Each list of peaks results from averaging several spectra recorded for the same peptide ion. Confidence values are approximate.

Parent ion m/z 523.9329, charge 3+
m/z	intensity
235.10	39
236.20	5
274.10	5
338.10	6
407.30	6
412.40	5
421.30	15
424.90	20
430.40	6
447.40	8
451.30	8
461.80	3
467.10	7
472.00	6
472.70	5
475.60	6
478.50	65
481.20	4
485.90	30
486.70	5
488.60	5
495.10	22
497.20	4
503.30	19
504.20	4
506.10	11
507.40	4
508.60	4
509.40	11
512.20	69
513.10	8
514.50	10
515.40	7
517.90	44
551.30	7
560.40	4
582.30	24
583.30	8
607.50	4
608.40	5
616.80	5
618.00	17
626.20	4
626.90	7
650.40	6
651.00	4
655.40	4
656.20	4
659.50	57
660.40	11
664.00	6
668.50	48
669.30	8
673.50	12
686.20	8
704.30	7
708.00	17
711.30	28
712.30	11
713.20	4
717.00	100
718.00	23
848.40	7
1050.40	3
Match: HPTALTTHEMLYR - high, 99%
Elemental formula: C69H108N20O20S
Monoisotopic mass: 1568.7769 Da
Explained intensity: 64%
Bond coverage: 10 of 12
Protein: NAD kinase (nadK, P0A7B3)
Order not fixed by the main ion series: Y12-R13
Annotation:
235.10 b2
338.10 y2
407.30 b4
421.30 b8-18^2
424.90 y6^2
430.40 b8^2
451.30 y3
478.50 y12^3
485.90 b9-18^2
495.10 b9^2
517.90 precursor-18^3
560.40 b10^2
582.30 y4
583.30 y4 13C
616.80 b11^2
618.00 y10^2
659.50 y11-18^2
668.50 y11^2
708.00 y12-18^2
711.30 y5
712.30 y5 13C
717.00 y12^2
848.40 y6
1050.40 y8

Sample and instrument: The sample is from Escherichia coli. Fragmentation mode: CID. Fragments were measured at unit resolution, so match them within 0.5 m/z.